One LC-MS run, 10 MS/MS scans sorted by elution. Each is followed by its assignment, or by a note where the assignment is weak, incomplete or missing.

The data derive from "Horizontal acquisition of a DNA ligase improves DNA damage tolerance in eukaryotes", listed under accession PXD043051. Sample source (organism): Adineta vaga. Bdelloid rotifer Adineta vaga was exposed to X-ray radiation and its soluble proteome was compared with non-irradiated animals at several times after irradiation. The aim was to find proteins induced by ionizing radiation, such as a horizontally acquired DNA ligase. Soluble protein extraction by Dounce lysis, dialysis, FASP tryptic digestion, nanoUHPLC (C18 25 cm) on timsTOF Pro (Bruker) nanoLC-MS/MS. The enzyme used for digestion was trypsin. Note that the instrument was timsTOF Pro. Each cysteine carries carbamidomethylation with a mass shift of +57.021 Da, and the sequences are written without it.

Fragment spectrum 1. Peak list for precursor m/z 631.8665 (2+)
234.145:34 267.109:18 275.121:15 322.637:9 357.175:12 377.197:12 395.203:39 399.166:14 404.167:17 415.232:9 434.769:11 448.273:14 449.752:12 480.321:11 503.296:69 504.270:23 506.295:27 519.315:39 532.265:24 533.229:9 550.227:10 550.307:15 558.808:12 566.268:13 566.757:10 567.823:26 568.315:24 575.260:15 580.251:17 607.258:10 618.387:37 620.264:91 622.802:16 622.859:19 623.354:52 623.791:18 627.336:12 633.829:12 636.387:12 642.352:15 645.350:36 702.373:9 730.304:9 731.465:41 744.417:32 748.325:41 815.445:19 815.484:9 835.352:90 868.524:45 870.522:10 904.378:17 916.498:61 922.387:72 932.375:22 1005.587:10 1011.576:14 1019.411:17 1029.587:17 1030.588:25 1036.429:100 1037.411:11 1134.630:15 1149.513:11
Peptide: none found
Observed mass: 1261.718 Da

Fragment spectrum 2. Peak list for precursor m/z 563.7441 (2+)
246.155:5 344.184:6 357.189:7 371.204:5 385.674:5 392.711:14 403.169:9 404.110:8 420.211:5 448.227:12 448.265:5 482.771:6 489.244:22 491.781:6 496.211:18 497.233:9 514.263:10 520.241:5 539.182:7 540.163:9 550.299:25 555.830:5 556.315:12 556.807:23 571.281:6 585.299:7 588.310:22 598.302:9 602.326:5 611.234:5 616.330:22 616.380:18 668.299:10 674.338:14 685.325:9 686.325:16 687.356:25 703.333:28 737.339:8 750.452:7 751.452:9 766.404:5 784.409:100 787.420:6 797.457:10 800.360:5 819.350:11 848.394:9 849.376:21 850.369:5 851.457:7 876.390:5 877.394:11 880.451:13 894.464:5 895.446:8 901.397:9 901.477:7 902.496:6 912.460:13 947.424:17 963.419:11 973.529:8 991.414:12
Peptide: YDYD(-h2o)VNEAR (more likely than not, 75%); or YD(-h2o)YDVNEAR (less likely, 15%)
The site of the modification is ambiguous.
Observed mass: 1125.474 Da
Matched peaks, taking the likeliest candidate: 246.155 is y2, 489.244 is y4, 588.310 is y5, 685.325 is y6, 848.394 is y7, 963.419 is y8, 539.182 is b4, 357.189 is y3-H2O, 571.281 is y5-NH3, 668.299 is y6-NH3

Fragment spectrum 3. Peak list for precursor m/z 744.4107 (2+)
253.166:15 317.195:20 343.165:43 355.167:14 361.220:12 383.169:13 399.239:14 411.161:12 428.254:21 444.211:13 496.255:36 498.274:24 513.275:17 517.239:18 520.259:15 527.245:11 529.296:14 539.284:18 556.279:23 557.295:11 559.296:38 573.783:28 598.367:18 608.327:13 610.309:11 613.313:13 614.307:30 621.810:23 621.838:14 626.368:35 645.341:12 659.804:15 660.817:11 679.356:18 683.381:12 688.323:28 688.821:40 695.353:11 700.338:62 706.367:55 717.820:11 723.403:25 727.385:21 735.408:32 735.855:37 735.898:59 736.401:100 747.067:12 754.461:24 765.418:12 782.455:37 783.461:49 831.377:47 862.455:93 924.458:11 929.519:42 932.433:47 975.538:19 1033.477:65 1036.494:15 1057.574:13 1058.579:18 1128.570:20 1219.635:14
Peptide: LRENIGVFQNAAR (more likely than not, 75%); or another sequence or form (less likely, 25%)
Observed mass: 1486.807 Da
Matched peaks: 317.195 is y3, 559.296 is y5, 706.367 is y6, 862.455 is y8, 975.538 is y9, 399.239 is b3, 513.275 is b4, 626.368 is b5, 683.381 is b6, 782.455 is b7, 929.519 is b8, 1057.574 is b9, 529.296 is b9^2, 621.838 is b11^2, 679.356 is y12-NH3^2, 253.166 is b2-NH3, 496.255 is b4-NH3, 765.418 is b7-NH3, 613.313 is b11-NH3^2, 598.367 is a5, 754.461 is a7, 735.408 is precursor-H2O^2, 735.898 is precursor-NH3^2, 736.401 is precursor-NH3^2 isotope

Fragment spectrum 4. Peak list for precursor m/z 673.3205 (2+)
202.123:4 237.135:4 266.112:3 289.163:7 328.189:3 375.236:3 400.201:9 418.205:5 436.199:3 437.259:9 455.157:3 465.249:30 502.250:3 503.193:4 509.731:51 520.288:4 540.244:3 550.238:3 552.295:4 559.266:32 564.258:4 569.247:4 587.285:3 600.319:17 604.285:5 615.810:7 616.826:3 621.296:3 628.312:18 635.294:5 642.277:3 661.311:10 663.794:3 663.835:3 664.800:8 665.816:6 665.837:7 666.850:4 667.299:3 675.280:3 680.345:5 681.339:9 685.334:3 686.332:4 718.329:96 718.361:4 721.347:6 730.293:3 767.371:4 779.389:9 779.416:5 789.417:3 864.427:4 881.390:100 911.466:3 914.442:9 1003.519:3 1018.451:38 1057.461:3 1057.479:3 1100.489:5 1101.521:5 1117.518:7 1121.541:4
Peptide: not identified
Observed mass: 1344.626 Da

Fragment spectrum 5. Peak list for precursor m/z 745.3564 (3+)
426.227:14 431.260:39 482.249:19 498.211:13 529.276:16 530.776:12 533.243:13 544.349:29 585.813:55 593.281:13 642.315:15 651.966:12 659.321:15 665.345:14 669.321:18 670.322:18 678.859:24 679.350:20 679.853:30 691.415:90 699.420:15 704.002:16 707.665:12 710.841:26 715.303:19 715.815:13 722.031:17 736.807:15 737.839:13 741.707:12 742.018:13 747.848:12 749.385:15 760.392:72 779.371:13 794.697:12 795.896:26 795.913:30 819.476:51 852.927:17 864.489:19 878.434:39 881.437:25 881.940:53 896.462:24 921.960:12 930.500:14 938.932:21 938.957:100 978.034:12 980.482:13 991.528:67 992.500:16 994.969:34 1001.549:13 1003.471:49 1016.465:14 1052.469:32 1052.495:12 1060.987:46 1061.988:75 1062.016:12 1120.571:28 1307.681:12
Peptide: LDEN(deam)GNAYWLELRPSENGR (highly likely, 85%); or another sequence or form (less likely, 15%)
Matched intensity: 35%; Bond coverage: 11 of 18; Observed mass: 2233.047 Da
Matched peaks: 659.321 is y6, 529.276 is y9^2, 585.813 is y10^2, 678.859 is y11^2, 760.392 is y12^2, 795.913 is y13^2, 852.927 is y14^2, 881.437 is y15^2, 938.957 is y16^2, 1003.471 is y17^2, 669.321 is y17^3, 1060.987 is y18^2, 707.665 is y18^3, 715.303 is b7, 994.969 is y17-NH3^2, 1052.469 is y18-NH3^2, 779.371 is b13-H2O^2

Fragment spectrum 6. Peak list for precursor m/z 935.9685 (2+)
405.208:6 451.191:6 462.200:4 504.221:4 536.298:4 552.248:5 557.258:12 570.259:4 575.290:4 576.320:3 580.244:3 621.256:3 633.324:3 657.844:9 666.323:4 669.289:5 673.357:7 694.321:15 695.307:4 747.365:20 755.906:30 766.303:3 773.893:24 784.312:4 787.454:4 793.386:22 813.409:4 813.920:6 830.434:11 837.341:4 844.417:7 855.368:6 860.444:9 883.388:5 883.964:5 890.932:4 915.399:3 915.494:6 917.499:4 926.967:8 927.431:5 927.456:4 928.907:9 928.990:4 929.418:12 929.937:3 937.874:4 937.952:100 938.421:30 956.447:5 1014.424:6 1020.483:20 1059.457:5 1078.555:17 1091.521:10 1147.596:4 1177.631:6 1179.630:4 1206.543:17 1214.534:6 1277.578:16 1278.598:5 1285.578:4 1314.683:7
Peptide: AGN(deam)DPVHVYELVEQAAR isolated at M+2 (more likely than not, 65%); or AGNDPVHVYELVEQAAR isolated at M+3 (less likely, 15%); or another sequence or form (less likely, 20%)
The extra dalton could be deamidation or an isotope peak.
Observed mass: 1869.922 Da (M+2 peak)
Matched peaks, taking the likeliest candidate: 673.357 is y6, 915.494 is y8, 1078.555 is y9, 1177.631 is y10, 1314.683 is y11, 657.844 is y11^2, 755.906 is y13^2, 813.409 is y14^2, 890.932 is y16-NH3^2, 1278.598 is b12-NH3

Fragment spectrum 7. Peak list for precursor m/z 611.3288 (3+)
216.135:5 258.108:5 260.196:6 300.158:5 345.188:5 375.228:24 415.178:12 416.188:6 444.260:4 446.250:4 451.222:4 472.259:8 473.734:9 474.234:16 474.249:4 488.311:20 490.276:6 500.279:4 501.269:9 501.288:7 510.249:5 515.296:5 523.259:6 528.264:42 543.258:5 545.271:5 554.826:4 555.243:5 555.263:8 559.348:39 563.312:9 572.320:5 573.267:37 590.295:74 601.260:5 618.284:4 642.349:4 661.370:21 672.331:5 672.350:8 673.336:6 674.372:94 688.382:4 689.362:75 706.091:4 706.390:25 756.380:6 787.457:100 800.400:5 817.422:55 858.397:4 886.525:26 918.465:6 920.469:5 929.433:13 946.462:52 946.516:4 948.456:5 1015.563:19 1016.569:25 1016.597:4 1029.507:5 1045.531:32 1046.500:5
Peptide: no peptide assigned
Observed mass: 1830.965 Da

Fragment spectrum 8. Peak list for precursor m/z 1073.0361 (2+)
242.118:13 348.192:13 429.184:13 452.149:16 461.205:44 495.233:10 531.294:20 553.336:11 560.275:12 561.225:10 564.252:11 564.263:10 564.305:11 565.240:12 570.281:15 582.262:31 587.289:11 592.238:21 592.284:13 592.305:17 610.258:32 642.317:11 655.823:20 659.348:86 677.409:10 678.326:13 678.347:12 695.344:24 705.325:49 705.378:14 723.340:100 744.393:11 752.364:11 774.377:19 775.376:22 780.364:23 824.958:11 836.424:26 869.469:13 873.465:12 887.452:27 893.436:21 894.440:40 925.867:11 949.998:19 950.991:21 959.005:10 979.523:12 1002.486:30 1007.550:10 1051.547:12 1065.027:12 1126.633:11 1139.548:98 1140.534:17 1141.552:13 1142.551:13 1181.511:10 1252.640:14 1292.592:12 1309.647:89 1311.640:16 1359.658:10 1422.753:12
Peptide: MDYSLLIGIHDLDQGGVE(me)R (more likely than not, 80%); or MDYSLLIGIHDLDQGGVER(me) (less likely, 5%); or another sequence or form (less likely, 15%)
The site of the modification is ambiguous.
Observed mass: 2144.058 Da
Matched peaks, taking the likeliest candidate: 531.294 is y5, 659.348 is y6, 774.377 is y7, 887.452 is y8, 1002.486 is y9, 1139.548 is y10, 570.281 is y10^2, 1252.640 is y11, 1309.647 is y12, 1422.753 is y13, 824.958 is y15^2, 949.998 is y17^2, 610.258 is b5, 723.340 is b6, 836.424 is b7, 893.436 is b8, 642.317 is y6-NH3, 592.238 is b5-H2O, 705.325 is b6-H2O, 582.262 is a5, 695.344 is a6

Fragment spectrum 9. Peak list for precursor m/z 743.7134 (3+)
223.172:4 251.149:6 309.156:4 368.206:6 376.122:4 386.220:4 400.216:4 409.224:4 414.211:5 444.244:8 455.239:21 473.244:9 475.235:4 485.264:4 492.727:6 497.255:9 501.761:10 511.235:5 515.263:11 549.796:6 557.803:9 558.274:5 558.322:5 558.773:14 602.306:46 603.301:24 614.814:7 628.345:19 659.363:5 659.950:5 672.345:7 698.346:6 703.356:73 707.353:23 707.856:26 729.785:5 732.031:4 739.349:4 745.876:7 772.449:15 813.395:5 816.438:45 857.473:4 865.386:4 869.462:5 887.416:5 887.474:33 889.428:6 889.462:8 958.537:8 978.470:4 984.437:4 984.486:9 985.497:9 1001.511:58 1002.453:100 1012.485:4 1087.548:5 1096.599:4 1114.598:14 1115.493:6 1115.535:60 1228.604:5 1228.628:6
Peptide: HLYTLDSGDIINALTFS(-h2o)PNR (more likely than not, 80%); or another sequence or form (less likely, 20%)
Observed mass: 2228.118 Da
Matched peaks: 386.220 is y3, 455.239 is y4, 602.306 is y5, 703.356 is y6, 816.438 is y7, 887.474 is y8, 444.244 is y8^2, 1001.511 is y9, 1114.598 is y10, 557.803 is y10^2, 251.149 is b2, 414.211 is b3, 515.263 is b4, 628.345 is b5, 887.416 is b8, 1002.453 is b9, 1115.535 is b10, 558.274 is b10^2, 1228.628 is b11, 614.814 is b11^2, 707.353 is b13^2, 368.206 is y3-H2O, 400.216 is y7-NH3^2, 869.462 is y8-H2O, 984.486 is y9-NH3, 1096.599 is y10-H2O, 497.255 is b4-H2O, 984.437 is b9-H2O, 492.727 is b9-H2O^2, 698.346 is b13-H2O^2, 1087.548 is a10, 707.856 is b13^2 isotope, 985.497 is y9-NH3 isotope

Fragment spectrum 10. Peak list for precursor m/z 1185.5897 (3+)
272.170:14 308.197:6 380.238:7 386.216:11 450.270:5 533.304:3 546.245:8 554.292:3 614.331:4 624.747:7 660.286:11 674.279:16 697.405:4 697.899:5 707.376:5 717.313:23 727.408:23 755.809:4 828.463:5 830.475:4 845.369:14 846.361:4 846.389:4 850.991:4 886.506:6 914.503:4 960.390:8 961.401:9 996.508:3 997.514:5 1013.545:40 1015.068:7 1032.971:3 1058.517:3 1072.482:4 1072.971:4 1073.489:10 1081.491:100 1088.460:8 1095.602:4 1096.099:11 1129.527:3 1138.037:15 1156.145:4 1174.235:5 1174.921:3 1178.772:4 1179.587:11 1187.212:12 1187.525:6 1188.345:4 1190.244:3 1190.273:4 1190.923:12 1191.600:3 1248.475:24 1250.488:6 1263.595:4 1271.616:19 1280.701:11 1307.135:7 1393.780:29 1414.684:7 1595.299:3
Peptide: IQQPFITNAPGLLPPLVATDFVCQDQ(deam)GSCNPR (about even, 45%); or IQQPFITNAPGLLPPLVATDFVCQ(deam)DQGSCNPR (about even, 40%); or another sequence or form (less likely, 15%)
The site of the modification is ambiguous.
Observed mass: 3553.747 Da
Matched peaks, taking the likeliest candidate: 272.170 is y2, 386.216 is y3, 546.245 is y4, 1032.971 is y18^2, 1081.491 is y19^2, 1138.037 is y20^2, 1271.616 is y23^2, 1307.135 is y24^2, 1414.684 is y26^2, 614.331 is b5, 727.408 is b6, 828.463 is b7, 1013.545 is b9, 1280.701 is b12, 1393.780 is b13, 1072.482 is y19-H2O^2, 1072.971 is y19-NH3^2, 1129.527 is y20-NH3^2, 996.508 is b9-NH3, 1179.587 is precursor-H2O^3, 308.197 is internal LPP